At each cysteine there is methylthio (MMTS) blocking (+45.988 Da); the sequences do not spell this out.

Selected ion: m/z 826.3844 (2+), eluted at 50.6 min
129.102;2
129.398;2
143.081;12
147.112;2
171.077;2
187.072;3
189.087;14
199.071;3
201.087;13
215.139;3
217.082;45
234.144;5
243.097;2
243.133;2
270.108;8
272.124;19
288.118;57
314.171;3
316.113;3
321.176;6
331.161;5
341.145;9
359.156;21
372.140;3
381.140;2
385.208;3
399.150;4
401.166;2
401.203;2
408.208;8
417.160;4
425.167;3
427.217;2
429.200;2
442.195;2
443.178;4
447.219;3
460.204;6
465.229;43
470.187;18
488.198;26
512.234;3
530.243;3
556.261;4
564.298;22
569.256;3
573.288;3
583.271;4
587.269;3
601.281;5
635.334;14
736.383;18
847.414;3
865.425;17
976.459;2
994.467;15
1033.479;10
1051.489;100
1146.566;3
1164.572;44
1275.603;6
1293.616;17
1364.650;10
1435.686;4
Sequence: SEAAEIGEETAVGSSSK [high]
Calculated monoisotopic mass: 1650.7584 Da
Mass error: -2.5 ppm
Intensity explained: 94%
Protein's organism: Marchantia polymorpha
Order not fixed by the main ion series: S1-E2
Peak annotations: 147.112 [y1 +K], 234.144 [y2 +S], 321.176 [y3 +S], 408.208 [y4 +S], 465.229 [y5 +G], 564.298 [y6 +V], 635.334 [y7 +A], 736.383 [y8 +T], 865.425 [y9 +E], 994.467 [y10 +E], 1051.489 [y11 +G], 1164.572 [y12 +I], 1293.616 [y13 +E], 1364.650 [y14 +A], 1435.686 [y15 +A], 217.082 [b2 +SE], 288.118 [b3 +A], 359.156 [b4 +A], 488.198 [b5 +E], 601.281 [b6 +I], 129.102 [y1-H2O], 447.219 [y5-H2O], 847.414 [y9-H2O], 976.459 [y10-H2O], 1033.479 [y11-H2O], 1146.566 [y12-H2O], 1275.603 [y13-H2O], 199.071 [b2-H2O], 270.108 [b3-H2O], 341.145 [b4-H2O], 470.187 [b5-H2O], 583.271 [b6-H2O], 189.087 [a2], 331.161 [a4], 460.204 [a5], 573.288 [a6], 143.081 [internal-AA], 187.072 [internal-GE], 201.087 [internal-EA], 215.139 [internal-EI-CO], 243.133 [internal-EI], 272.124 [internal-EAA], 314.171 [internal-AEI], 316.113 [internal-GEE], 385.208 [internal-AAEI], 401.166 [internal-EAAE], 401.203 [internal-ETAV], 417.160 [internal-GEET], 429.200 [internal-EIGE]

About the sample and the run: The sample is from Marchantia polymorpha. Peptides were produced with trypsin as the protease. Precursors were fragmented using HCD; instrument: Orbitrap Exploris 480.